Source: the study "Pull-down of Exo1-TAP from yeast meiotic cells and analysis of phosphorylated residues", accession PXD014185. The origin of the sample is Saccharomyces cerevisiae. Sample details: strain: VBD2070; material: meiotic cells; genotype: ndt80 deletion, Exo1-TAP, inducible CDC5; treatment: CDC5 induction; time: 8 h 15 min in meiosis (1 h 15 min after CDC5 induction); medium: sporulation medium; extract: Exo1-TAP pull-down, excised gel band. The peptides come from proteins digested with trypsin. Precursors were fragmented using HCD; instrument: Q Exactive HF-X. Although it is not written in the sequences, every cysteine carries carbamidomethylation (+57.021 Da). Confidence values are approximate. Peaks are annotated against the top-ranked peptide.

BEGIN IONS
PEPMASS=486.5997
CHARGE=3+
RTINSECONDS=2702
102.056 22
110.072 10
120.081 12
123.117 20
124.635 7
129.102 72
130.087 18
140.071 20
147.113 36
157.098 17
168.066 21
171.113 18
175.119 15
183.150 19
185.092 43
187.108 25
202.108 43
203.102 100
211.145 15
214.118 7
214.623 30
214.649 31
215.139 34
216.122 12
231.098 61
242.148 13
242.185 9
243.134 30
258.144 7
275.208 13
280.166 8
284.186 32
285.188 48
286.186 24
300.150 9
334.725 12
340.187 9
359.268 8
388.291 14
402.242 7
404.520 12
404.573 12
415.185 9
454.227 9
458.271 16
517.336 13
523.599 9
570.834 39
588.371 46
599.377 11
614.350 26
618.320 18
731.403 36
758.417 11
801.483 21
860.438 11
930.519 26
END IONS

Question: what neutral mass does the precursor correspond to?
1456.777 Da, i.e. (m/z − 1.00728) × 3.

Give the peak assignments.
147.113: y1
275.208: y2
388.291: y3
517.336: y4
588.371: y5
801.483: y7
930.519: y8
570.834: y10^2
614.350: y11^2
231.098: b2
415.185: b4
129.102: y1-18
130.087: y1-17
203.102: a2
340.187: internal-PLE
454.227: internal-PLEN
102.056: immonium E

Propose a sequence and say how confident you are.
TESPLENVAELKK (99%)